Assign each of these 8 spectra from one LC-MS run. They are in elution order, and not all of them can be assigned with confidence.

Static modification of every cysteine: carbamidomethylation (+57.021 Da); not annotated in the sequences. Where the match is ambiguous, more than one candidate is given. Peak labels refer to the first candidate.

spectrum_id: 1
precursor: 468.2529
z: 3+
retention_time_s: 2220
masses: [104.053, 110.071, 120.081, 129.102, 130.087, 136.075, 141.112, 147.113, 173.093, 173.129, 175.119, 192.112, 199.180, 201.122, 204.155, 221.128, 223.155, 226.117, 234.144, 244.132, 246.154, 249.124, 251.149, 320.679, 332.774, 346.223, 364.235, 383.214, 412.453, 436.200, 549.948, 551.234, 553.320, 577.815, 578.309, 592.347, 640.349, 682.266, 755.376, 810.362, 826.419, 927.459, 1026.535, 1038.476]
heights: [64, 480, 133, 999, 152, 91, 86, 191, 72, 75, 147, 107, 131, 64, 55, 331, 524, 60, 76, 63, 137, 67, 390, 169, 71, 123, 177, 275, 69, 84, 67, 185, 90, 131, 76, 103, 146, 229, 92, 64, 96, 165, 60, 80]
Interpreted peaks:
  110.071 immonium H
  120.081 immonium F
  175.119 y1
  192.112 y3²⁺
  221.128 a2
  246.154 y2
  249.124 b2
  320.679 y6²⁺
  383.214 y3
  553.320 y5
  577.815 y11²⁺
  640.349 y6
  755.376 y7
  826.419 y8
  927.459 y9
  1026.535 y10
Possible sequences:
1. TFKVTADSGIHAR - 0.99
Modified residues: none
Mass error: +0.3 ppm
Matched intensity: 37%
Cleavages seen: 10 of 12

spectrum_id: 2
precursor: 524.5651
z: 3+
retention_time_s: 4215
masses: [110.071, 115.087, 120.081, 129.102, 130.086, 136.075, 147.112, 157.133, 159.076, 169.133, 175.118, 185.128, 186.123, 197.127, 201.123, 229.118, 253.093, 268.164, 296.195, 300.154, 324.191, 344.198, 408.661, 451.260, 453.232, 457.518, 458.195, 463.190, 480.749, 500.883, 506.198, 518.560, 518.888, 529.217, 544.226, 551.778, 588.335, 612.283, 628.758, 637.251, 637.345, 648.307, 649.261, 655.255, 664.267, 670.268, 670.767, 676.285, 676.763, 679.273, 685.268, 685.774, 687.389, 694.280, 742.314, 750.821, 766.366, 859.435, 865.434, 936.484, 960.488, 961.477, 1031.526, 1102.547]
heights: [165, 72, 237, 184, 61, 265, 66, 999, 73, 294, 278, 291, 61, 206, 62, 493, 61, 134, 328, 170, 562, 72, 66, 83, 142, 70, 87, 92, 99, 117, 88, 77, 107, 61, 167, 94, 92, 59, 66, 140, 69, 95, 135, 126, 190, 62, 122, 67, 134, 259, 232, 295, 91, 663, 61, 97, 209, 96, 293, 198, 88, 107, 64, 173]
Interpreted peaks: none
Possible sequences: no reliable match

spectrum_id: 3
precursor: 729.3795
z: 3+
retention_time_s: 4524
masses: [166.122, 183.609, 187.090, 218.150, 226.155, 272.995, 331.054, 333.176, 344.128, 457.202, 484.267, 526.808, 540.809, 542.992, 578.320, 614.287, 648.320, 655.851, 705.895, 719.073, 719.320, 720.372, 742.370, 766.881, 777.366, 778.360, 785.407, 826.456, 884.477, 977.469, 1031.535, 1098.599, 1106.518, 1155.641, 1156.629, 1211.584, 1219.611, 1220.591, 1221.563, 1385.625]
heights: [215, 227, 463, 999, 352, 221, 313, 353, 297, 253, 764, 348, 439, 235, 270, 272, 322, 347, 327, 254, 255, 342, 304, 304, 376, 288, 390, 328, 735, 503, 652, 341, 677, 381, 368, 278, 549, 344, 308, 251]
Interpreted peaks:
  218.150 y2
  226.155 internal KP
  333.176 y3
  484.267 b8²⁺
  540.809 b9²⁺
  614.287 b5
  648.320 y6
  655.851 b11²⁺
  742.370 b6
  777.366 y7
  826.456 b14²⁺
  977.469 y9
  1106.518 y10
  1219.611 y11
Possible sequences:
1. M[Oxidation]IE[Dehydrated]IEKPKIETVEISDDAK - 0.45
2. M[Oxidation]IEIE[Dehydrated]KPKIETVEISDDAK - 0.45
Positional isomers that this scan does not fully resolve.

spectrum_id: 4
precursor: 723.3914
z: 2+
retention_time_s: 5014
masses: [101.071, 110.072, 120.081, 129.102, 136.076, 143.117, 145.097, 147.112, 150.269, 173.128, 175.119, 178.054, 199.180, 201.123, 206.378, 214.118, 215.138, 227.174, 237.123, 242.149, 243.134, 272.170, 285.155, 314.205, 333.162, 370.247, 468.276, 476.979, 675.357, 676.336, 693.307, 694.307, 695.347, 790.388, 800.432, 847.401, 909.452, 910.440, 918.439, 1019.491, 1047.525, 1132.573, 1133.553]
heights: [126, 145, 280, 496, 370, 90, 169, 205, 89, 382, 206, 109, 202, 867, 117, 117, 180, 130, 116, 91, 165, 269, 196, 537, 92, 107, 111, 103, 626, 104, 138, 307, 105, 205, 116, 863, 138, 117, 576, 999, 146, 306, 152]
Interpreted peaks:
  101.071 immonium Q
  120.081 immonium F
  173.128 a2
  175.119 y1
  199.180 internal II-CO
  201.123 b2
  215.138 internal IT
  227.174 internal II
  272.170 y2
  314.205 b3
  675.357 y6
  790.388 y7
  847.401 y8
  918.439 y9
  1019.491 y10
  1132.573 y11
Possible sequences:
1. TVIITAGN[Deamidated]GAFQPR - 0.98
Modified residues: deamidation on N8
Mass error: +0.6 ppm
Matched intensity: 62%
Cleavages seen: 9 of 13

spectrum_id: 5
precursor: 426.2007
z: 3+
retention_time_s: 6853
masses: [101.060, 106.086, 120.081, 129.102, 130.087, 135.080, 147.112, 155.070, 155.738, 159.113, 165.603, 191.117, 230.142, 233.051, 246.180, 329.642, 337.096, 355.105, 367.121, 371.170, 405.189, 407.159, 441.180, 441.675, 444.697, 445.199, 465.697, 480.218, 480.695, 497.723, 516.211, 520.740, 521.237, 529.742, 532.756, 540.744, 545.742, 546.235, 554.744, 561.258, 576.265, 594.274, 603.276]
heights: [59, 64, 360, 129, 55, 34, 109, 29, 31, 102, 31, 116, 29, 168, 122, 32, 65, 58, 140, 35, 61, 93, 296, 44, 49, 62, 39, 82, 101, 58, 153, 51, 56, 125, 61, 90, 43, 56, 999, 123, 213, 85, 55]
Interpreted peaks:
  120.081 immonium F
  129.102 y1-H2O
  130.087 y1-NH3
  147.112 y1
  191.117 a2
  246.180 y2
  444.697 y7²⁺
  520.740 y9-H2O²⁺
  521.237 y9-H2O²⁺ isotope
  529.742 y9²⁺
  594.274 y10-H2O²⁺
  603.276 y10²⁺
Possible sequences:
1. AFGIDNLFDVK with a calcium ion in place of two protons (+37.947 Da); the site is not settled - 0.90

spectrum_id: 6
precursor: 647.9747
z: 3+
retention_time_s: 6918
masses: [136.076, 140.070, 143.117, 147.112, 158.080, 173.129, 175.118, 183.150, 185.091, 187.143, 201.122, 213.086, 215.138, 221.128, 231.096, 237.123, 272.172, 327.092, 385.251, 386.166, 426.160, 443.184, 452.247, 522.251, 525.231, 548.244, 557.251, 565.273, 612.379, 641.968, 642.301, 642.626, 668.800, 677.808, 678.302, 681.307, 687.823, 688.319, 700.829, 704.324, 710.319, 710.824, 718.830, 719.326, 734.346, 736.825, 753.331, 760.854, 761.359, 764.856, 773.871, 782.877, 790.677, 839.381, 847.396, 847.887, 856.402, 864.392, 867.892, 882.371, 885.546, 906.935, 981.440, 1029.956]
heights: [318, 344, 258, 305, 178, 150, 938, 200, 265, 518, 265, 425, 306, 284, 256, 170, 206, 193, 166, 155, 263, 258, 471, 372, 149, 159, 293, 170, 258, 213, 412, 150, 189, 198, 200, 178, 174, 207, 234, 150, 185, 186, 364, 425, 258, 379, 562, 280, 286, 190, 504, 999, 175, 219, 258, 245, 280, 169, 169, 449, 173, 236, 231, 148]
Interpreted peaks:
  147.112 y1
  213.086 b2-H2O
  231.096 b2
  452.247 y4
  522.251 y13³⁺
  641.968 precursor-H2O³⁺
  642.301 precursor-H2O³⁺ isotope
  668.800 y11-H2O²⁺
  677.808 y11²⁺
  688.319 b11²⁺
  734.346 y12²⁺
  736.825 b12-H2O²⁺
  773.871 y13-H2O²⁺
  782.877 y13²⁺
  847.396 y14-H2O²⁺
  847.887 b14²⁺
  856.402 y14²⁺
  906.935 y15²⁺
Possible sequences:
1. ETFPIALLHWEDFGTK plus a calcium ion in place of two protons (+37.947 Da), site not determined - 0.90

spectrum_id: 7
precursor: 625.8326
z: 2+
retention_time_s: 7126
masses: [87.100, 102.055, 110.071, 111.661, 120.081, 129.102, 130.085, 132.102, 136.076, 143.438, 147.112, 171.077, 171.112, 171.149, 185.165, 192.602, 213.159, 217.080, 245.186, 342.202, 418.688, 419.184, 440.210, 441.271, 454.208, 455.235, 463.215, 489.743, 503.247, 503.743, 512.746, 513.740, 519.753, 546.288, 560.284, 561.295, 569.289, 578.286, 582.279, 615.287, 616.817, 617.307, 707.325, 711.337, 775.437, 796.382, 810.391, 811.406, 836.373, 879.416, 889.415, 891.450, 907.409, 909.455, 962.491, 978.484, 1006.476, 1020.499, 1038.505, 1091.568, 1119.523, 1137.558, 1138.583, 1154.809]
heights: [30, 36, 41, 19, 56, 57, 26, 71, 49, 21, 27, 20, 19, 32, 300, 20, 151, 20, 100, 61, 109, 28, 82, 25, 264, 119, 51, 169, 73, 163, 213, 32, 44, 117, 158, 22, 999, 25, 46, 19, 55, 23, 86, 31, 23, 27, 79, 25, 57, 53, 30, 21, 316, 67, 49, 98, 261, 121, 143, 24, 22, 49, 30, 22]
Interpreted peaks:
  102.055 immonium E
  132.102 y1
  185.165 a2
  213.159 b2
  245.186 y2
  342.202 b3
  441.271 b4
  582.279 y5
  810.391 y7
  836.373 b7
  879.416 a8
  891.450 y8-H2O
  907.409 b8
  909.455 y8
  978.484 a9
  1006.476 b9
  1020.499 y9-H2O
  1038.505 y9
  1137.558 y10
Possible sequences:
1. LVEVVEEAVII and a calcium ion in place of two protons (+37.947 Da), position not fixed by the fragments - 0.90

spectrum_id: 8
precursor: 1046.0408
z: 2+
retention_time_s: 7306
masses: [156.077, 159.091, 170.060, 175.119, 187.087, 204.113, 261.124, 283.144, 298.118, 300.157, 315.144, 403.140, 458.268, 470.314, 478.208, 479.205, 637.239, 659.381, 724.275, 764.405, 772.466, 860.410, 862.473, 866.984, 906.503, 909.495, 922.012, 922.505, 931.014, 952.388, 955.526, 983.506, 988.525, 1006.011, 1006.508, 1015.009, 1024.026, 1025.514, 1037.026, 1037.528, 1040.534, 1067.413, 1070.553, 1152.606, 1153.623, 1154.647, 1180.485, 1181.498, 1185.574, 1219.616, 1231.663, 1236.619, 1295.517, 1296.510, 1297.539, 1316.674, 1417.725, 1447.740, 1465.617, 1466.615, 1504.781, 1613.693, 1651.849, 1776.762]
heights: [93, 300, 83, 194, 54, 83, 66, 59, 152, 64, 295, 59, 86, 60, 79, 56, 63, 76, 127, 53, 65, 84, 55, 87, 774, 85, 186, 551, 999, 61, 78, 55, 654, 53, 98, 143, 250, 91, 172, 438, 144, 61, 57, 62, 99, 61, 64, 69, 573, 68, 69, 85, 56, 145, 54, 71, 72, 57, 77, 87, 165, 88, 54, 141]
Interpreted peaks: none
Possible sequences: unidentified

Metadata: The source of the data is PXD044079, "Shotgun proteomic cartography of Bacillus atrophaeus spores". Material from Bacillus atrophaeus ATCC 9372 was analysed. Sample details: strain: ATCC 9372; material: spores; extract: SDS-PAGE single band, trypsin digest. The proteins underwent trypsin digestion. Measurements were performed with Q Exactive HF as the instrument.